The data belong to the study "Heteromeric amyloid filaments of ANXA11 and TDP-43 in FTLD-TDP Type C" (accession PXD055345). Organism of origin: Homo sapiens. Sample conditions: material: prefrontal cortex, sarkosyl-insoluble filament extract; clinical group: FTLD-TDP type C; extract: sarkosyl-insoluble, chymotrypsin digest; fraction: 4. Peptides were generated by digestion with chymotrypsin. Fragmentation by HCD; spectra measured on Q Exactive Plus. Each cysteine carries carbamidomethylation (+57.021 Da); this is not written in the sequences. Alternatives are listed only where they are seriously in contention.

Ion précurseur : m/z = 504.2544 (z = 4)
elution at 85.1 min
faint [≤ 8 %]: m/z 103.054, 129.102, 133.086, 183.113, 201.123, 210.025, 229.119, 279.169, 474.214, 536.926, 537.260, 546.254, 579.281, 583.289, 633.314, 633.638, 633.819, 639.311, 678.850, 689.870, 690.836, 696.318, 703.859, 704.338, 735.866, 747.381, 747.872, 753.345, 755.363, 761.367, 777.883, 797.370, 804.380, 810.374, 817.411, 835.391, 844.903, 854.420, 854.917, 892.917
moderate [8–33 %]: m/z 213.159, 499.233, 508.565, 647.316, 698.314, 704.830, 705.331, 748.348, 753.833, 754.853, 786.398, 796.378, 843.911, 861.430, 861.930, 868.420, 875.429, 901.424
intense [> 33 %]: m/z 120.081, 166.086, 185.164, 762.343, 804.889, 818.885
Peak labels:
120.081	immonium F
166.086	y1
185.164	a2
201.123	LD-CO internal
213.159	b2
229.119	LD internal
279.169	y2
579.281	b14 3+
678.850	y10 2+
777.883	y12-NH3 2+
786.398	y12 2+
835.391	y13-NH3 2+
843.911	y13 2+
868.420	b14 2+
892.917	y14-NH3 2+
901.424	y14 2+
First choice: VLDDTNHERERLEQLF
Confidence in the match: 0.99
Modifications: none
Precursor mass error: -1.5 ppm
Matched intensity: 44%
Bond coverage: 6 of 15
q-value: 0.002
Precursor neutral mass: 2012.988 Da